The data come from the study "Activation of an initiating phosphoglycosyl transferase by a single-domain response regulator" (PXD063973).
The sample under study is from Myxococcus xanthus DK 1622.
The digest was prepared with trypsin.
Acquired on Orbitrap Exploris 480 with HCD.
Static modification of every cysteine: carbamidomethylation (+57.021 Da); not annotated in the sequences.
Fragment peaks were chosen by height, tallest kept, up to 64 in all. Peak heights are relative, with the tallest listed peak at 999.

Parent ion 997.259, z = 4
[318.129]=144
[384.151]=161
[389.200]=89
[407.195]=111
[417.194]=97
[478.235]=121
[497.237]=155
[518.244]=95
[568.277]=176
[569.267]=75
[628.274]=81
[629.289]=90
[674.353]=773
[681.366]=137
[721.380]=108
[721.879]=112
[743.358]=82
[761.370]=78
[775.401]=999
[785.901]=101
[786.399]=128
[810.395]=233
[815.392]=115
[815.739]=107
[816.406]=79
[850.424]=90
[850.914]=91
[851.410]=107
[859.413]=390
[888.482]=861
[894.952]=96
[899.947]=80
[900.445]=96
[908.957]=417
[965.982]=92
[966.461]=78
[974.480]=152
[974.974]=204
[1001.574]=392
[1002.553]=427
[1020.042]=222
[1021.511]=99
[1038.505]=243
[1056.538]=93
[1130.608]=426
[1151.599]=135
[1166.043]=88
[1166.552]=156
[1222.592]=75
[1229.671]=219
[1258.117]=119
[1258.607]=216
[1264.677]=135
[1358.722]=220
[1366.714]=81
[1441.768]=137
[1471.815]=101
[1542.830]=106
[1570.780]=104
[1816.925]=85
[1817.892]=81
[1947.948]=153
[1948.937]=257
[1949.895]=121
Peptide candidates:
1) TTDVTGSVKLPENVEM(ox)VMPGDNIAIEVELITPVAMEK: very likely, 95%
PTMs: oxidation on M16; Monoisotopic mass: 3984.9986 Da; Explained intensity: 78%; Order taken from the database: T1-D3, G6-V8, K9-L10, P11-V14, P19-N22, P32-V33, M35-K37
Labelled peaks: 318.13 b3, 384.15 PGDN internal, 389.20 a4, 407.20 y3, 417.19 b4, 478.24 y4, 497.24 PGDNI internal, 518.24 b5, 674.35 y6, 721.38 b14++, 721.88 b14++ isotope, 743.36 b8-H2O, 761.37 b8, 775.40 y7, 785.90 b15++, 786.40 b15++ isotope, 850.42 b16-H2O++, 850.91 b16-NH3++, 851.41 b16-NH3++ isotope, 859.41 b16++, 888.48 y8, 899.95 b17-H2O++, 900.45 b17-NH3++, 908.96 b17++, 974.48 b18++, 974.97 b18++ isotope, 1001.57 y9, 1002.55 b10, 1020.04 y19++, 1130.61 y10, 1166.04 b22++, 1166.55 b22++ isotope, 1222.59 b23++, 1229.67 y11, 1258.12 b24++, 1358.72 y12, 1441.77 b14, 1471.82 y13, 1542.83 y14, 1570.78 b15, 1816.93 b17, 1947.95 b18, 1948.94 b18 isotope